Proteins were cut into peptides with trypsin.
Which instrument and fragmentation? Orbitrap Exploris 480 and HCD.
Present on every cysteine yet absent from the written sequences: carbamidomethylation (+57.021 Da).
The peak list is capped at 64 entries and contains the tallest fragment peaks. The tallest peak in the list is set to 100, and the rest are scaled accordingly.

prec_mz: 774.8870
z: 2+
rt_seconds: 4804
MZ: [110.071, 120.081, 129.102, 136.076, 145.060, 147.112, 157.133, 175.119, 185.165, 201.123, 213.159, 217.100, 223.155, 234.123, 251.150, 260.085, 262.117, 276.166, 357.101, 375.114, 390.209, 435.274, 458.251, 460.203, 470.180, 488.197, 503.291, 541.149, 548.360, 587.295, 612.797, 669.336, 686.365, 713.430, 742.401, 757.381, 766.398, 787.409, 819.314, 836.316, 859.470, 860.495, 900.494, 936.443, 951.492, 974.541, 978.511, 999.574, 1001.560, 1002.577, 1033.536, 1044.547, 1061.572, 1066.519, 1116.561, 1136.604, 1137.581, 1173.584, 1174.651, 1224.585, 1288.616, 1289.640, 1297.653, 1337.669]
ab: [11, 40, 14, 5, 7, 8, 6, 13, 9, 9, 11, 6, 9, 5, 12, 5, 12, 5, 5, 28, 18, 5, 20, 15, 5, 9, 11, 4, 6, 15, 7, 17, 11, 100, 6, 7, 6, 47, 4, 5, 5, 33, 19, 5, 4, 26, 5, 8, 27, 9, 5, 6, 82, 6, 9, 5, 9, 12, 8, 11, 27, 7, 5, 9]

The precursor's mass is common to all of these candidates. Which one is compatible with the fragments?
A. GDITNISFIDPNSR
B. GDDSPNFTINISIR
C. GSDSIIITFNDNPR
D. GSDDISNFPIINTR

The answer is GSDDISNFPIINTR, option D.

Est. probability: 0.99
Identified fragments:
mz,ion
713.430,y6
1061.572,y9
120.081,imm(F)
860.495,y7
375.114,b4
974.541,y8
390.209,y3
460.203,a5
175.119,y1
503.291,y4
488.197,b5
201.123,int. IS
1174.651,y10
145.060,b2
1044.547,y9-NH3
357.101,b4-H2O
276.166,y2
260.085,b3
819.314,b8-NH3
Further peaks fit a co-eluting peptide: FNDGDTITVEPWR (2+), giving b2 262.117, y3 458.251, y4 587.295, y5 686.365, y6 787.409, y7 900.494, y9 1116.561, y10 1173.584, y11 1288.616